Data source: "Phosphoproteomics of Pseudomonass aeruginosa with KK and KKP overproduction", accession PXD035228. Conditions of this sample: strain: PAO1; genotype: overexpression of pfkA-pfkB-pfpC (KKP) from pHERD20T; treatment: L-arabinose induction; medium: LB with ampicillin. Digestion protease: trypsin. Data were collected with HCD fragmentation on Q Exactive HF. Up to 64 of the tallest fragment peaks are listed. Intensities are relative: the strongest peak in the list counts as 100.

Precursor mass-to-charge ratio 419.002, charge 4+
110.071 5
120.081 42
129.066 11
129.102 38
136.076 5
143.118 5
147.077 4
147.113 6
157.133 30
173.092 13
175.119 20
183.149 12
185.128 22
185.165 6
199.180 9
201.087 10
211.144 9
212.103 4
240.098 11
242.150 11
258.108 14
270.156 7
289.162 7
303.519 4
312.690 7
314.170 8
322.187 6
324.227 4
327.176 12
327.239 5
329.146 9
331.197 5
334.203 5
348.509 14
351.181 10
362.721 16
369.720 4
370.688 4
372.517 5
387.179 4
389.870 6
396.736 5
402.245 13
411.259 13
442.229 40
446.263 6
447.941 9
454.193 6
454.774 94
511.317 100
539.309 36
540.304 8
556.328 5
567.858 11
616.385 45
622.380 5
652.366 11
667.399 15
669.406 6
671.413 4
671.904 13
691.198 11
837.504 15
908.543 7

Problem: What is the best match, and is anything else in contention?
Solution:
#1 LAEQPLLAGLKHLNR (confidence 0.99)

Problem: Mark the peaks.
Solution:
mz,ion
110.071,H immonium
129.066,int(AG)
157.133,a(2)
173.092,int(AE-CO)
175.119,y(1)
183.149,int(PL-CO)
185.128,b(2)
201.087,int(AE)
211.144,int(PL)
240.098,int(EQ-H2O)
242.150,int(LAG)
258.108,int(EQ)
270.156,y(4)++
289.162,y(2)
303.519,y(8)+++
314.170,b(3)
324.227,int(PLL)
329.146,int(AEQ)
334.203,y(5)++
402.245,y(3)
411.259,y(11)+++
442.229,b(4)
446.263,y(8)-NH3++
454.774,y(8)++
511.317,y(9)++
539.309,y(4)
616.385,y(11)++
652.366,b(6)
667.399,y(5)
671.904,y(12)-NH3++
837.504,y(7)
908.543,y(8)

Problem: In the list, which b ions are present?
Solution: b2, b3, b4 and b6.

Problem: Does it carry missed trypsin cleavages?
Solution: 1, located after K11.